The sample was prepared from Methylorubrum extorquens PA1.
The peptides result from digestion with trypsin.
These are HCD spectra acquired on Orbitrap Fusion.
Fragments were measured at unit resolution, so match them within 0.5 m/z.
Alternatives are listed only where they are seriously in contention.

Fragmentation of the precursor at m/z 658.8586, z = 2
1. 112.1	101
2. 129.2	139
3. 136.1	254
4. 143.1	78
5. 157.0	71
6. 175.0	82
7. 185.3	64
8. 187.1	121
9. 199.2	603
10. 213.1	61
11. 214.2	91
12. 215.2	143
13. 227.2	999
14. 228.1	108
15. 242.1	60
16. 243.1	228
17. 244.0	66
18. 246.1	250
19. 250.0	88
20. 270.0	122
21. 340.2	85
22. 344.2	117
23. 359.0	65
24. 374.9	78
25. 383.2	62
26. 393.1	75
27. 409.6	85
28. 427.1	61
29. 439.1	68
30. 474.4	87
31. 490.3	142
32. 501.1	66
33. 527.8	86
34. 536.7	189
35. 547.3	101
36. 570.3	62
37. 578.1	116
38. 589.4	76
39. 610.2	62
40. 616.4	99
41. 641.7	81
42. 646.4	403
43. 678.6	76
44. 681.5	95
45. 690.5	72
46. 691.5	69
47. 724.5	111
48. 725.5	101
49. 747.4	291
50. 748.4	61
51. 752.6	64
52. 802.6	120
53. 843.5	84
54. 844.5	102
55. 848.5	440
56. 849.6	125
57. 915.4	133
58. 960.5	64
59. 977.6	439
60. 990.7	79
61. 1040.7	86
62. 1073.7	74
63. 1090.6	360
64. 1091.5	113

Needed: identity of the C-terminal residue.
R (arginine).

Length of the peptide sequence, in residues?
Peptide length = 12 residues.

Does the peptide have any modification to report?
Modifications to report: none.

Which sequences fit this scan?
ILIETTGVEDAR
Chance of being right: 0.99

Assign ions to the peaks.
227.2 b2 | 199.2 a2 | 848.5 y8 | 977.6 y9 | 646.4 y6 | 1090.6 y10 | 747.4 y7 | 246.1 y2 | 490.3 y4 | 849.6 y8 13C | 344.2 y3-NH3 | 1091.5 y10 13C | 340.2 b3 | 589.4 y5 | 1073.7 y10-NH3 | 960.5 y9-NH3 | 570.3 b5 | 748.4 y7 13C

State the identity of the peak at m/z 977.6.
m/z 977.6: y9, the last 9 residues (ETTGVEDAR), charge 1+.